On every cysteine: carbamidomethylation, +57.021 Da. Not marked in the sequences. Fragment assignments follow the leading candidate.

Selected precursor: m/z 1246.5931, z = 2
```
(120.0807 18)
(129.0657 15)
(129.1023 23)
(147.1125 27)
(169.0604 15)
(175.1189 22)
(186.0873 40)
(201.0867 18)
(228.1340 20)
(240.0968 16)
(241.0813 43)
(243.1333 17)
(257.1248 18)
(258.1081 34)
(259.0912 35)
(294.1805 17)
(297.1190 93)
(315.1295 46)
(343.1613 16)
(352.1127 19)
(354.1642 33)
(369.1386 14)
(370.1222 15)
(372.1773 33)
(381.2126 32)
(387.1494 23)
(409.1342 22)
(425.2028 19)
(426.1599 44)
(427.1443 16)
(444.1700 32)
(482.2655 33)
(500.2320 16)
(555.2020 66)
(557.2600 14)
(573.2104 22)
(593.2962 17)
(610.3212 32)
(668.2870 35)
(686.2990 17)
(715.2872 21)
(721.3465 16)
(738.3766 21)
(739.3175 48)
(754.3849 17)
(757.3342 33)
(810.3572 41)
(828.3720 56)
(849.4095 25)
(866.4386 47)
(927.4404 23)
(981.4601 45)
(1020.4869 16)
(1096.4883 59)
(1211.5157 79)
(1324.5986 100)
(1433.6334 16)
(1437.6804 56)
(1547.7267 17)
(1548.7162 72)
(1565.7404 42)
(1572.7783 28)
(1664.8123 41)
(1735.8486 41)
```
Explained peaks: 147.1125 -> y1, 294.1805 -> y2, 381.2126 -> y3, 610.3212 -> y5, 738.3766 -> y6, 866.4386 -> y7, 981.4601 -> y8, 1096.4883 -> y9, 1211.5157 -> y10, 1324.5986 -> y11, 1437.6804 -> y12, 1565.7404 -> y13, 1664.8123 -> y14, 1735.8486 -> y15, 315.1295 -> b3, 444.1700 -> b4, 573.2104 -> b5, 686.2990 -> b6, 757.3342 -> b7, 828.3720 -> b8, 927.4404 -> b9, 129.1023 -> y1-H2O, 593.2962 -> y5-NH3, 721.3465 -> y6-NH3, 849.4095 -> y7-NH3, 1547.7267 -> y13-H2O, 1548.7162 -> y13-NH3, 169.0604 -> b2-H2O, 297.1190 -> b3-H2O, 426.1599 -> b4-H2O, 427.1443 -> b4-NH3, 555.2020 -> b5-H2O, 668.2870 -> b6-H2O, 739.3175 -> b7-H2O, 810.3572 -> b8-H2O, 186.0873 -> internal GQ, 228.1340 -> internal VQ, 240.0968 -> internal QE-H2O, 241.0813 -> internal EE-H2O, 243.1333 -> internal EL, 257.1248 -> internal QQ, 258.1081 -> internal QE, 259.0912 -> internal EE, 354.1642 -> internal EEL-H2O, 369.1386 -> internal QEE-H2O, 372.1773 -> internal EEL, 387.1494 -> internal QEE, 500.2320 -> internal QEEL, 120.0807 -> imm(F)
Proposed sequence: EGQEELAAVQIIDDDQQQTSFK - 99%
Calculated mass: 2491.1714 Da
Mass error: +0.1 ppm
Intensity explained: 86%
Cleavages seen: 18 of 21
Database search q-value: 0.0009
Measured neutral mass: 2491.172 Da
Order not shown by the fragments: E1-Q3, Q18-T19

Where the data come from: Species in the dataset: Spodoptera frugiperda and Trichoplusia ni. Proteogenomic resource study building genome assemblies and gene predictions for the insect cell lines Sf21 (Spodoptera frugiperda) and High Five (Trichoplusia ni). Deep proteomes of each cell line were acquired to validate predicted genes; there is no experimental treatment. The sample: strain: Sf21; material: cells; extract: tryptic peptides, high pH reversed-phase prefractionated; method: MaxQuant Andromeda peak list, HCD FTMS. Enzymatic digestion was performed using trypsin. Peaks come from MaxQuant's processed lists, in which most multiply charged fragments are given as 1+.